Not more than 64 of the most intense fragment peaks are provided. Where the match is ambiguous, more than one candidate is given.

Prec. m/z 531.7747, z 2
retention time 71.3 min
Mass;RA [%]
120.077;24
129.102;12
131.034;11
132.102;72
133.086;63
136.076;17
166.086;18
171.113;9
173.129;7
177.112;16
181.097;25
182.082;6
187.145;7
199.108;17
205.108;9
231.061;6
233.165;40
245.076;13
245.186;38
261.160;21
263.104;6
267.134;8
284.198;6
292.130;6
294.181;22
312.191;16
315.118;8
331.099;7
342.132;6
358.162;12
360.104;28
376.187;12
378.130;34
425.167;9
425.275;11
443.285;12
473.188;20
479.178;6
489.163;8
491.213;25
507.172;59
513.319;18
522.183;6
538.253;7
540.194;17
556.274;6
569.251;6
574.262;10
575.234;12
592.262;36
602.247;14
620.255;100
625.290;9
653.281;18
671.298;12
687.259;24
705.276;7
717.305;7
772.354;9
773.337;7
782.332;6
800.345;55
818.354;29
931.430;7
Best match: IFDDEPTII
Reliability: secure, 99%
Mods: none; Error: +6.4 ppm; Explained intensity: 54%; Bonds covered: 7 of 8; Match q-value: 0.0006; Protein's organism: Homo sapiens; Observed mass: 1061.535 Da
Matched peaks:
132.10,y1
233.17,a2
245.19,y2
261.16,b2
294.18,PTI-H2O internal
312.19,PTI internal
360.10,DDE internal
376.19,b3
378.13,FDD internal
425.28,y4-H2O
443.29,y4
491.21,b4
507.17,FDDE internal
592.26,a5
602.25,b5-H2O
620.26,b5
717.31,b6
800.35,b7-H2O
818.35,b7

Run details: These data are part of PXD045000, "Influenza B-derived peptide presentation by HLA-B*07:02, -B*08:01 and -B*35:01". Organism(s): Homo sapiens. Conditions of this sample: strain: C1R.B*35:01; material: B-lymphoblastoid cells; genotype: transfected with HLA-B*35:01; treatment: uninfected; extract: HLA class I peptides immunopurified with W6/32 antibody; fraction: pool 5. Enzyme field: none; sample not digested. The instrument used was Q Exactive.